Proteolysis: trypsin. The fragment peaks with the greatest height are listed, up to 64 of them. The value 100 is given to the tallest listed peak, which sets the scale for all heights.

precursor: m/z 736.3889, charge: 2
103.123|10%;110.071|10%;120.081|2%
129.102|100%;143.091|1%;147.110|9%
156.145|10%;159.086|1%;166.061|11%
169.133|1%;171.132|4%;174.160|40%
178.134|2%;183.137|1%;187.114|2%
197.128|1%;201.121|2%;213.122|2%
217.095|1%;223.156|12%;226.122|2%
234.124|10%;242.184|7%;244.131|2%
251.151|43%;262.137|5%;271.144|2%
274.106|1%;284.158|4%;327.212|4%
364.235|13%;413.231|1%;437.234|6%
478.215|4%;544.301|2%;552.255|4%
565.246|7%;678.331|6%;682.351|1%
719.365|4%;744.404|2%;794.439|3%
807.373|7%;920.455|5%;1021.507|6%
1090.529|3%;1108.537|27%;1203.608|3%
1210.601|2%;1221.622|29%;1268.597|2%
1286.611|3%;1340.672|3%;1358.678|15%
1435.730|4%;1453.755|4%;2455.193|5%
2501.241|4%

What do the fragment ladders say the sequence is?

With a charge of 2+, the precursor at m/z 736.3889 amounts to 1470.763 Da as a neutral molecule.

The y series goes from the C-terminus, and its starting value is water plus a proton (19.018):
y1 147.110: +128.092 = K
y2 262.137: +115.027 = D
y4 478.215: +216.078 = tentatively C + L/I, or D + T, or E + S, order unknown
y5 565.246: +87.031 = S
y6 678.331: +113.085 = L/I
y7 807.373: +129.042 = E
y8 920.455: +113.082 = L/I
y9 1021.507: +101.052 = T
y10 1108.537: +87.030 = S
y11 1221.622: +113.085 = L/I
y12 1358.678: +137.056 = H
Difference between MH+ and the last y ion: 113.09 = L/I

Reading from the N-terminal end, the b series starts at a proton (1.007):
b2 251.151: +250.144 = tentatively H + L/I, order unknown
b3 364.235: +113.084 = L/I
b 794.439: +430.204 = an unread stretch

These singly charged ions give only part of the sequence: LHLSTLELS<216.078>DK. L is written for L/I.

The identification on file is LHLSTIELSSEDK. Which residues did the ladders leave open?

216.078 Da is SE, whose residues add up to 216.075.
The peptide's calculated mass is 1470.757 Da.

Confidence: confident
Peak labels:
| m/z | ion |
|---|---|
| 110.071 | Imm-H |
| 129.102 | y1-H2O |
| 147.110 | y1 |
| 201.121 | internal LS |
| 223.156 | a2 |
| 244.131 | y2-H2O |
| 251.151 | b2 |
| 262.137 | y2 |
| 364.235 | b3 |
| 478.215 | y4 |
| 565.246 | y5 |
| 678.331 | y6 |
| 794.439 | b7 |
| 807.373 | y7 |
| 920.455 | y8 |
| 1021.507 | y9 |
| 1090.529 | y10-H2O |
| 1108.537 | y10 |
| 1203.608 | y11-H2O |
| 1221.622 | y11 |
| 1340.672 | y12-H2O |
| 1358.678 | y12 |